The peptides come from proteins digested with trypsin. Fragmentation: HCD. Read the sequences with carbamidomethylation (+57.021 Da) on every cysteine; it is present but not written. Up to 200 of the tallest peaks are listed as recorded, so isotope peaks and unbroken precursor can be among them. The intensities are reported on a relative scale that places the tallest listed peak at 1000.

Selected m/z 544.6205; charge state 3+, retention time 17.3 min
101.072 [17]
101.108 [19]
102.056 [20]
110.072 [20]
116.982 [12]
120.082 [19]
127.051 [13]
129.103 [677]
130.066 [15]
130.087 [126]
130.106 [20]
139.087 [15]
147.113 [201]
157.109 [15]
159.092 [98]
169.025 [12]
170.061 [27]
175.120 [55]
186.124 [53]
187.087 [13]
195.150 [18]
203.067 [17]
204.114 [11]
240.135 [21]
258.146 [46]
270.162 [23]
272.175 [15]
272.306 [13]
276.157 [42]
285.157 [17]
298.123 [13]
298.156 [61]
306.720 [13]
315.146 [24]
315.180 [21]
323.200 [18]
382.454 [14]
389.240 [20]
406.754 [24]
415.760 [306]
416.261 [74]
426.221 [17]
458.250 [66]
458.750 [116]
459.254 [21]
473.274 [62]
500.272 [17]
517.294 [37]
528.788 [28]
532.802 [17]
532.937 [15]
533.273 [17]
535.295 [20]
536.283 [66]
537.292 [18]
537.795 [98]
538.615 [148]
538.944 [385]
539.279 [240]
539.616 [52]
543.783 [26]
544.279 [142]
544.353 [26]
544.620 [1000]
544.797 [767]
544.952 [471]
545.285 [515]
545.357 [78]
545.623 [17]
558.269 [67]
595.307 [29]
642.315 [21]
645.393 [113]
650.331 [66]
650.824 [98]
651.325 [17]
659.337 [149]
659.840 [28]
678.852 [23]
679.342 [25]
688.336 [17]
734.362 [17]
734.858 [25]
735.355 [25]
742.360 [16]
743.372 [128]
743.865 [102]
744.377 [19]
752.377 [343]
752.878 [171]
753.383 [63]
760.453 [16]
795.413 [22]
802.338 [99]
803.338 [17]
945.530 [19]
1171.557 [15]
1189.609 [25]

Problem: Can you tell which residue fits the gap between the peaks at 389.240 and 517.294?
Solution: The spacing comes out at 128.054. That corresponds to glutamine (Q), residue mass 128.059.

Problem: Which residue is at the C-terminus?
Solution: Lysine, K.

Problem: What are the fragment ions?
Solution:
147.11: y1+
276.16: y2+
389.24: y3+
517.29: y4+
645.39: y5+
323.20: y5++
415.76: y7++
945.53: y8+
473.27: y8++
537.80: y9++
1189.61: y10+
595.31: y10++
659.34: y11++
752.38: y12++
315.18: b2+
558.27: b4+
802.34: b6+
678.85: b11++
743.37: b12++
129.10: y1-H2O+
130.09: y1-NH3+
258.15: y2-H2O+
130.07: y2-NH3++
500.27: y4-NH3+
406.75: y7-H2O++
528.79: y9-H2O++
650.33: y11-H2O++
650.82: y11-NH3++
298.16: b2-NH3+
734.36: b12-H2O++
734.86: b12-NH3++
101.11: a1+
538.62: precursor-H2O+++
538.94: precursor-NH3+++
544.62: precursor+++
186.12: internal-GK
315.15: internal-WQ
101.07: Q immonium
102.06: E immonium
159.09: W immonium
130.11: y1-H2O+ 13C
416.26: y7++ 13C
539.28: precursor-NH3+++ 13C
539.62: precursor-NH3+++ 13C2
544.95: precursor+++ 13C
545.29: precursor+++ 13C2
545.62: precursor+++ 13C3
651.33: y11-NH3++ 13C
659.84: y11++ 13C
735.36: b12-NH3++ 13C
752.88: y12++ 13C
753.38: y12++ 13C2
803.34: b6+ 13C

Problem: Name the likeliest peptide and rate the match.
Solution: KWQDEDGKKQLEK
Probability correct: 0.99

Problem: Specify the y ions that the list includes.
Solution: y1, y2, y3, y4, y5, y7, y8, y9, y10, y11 and y12.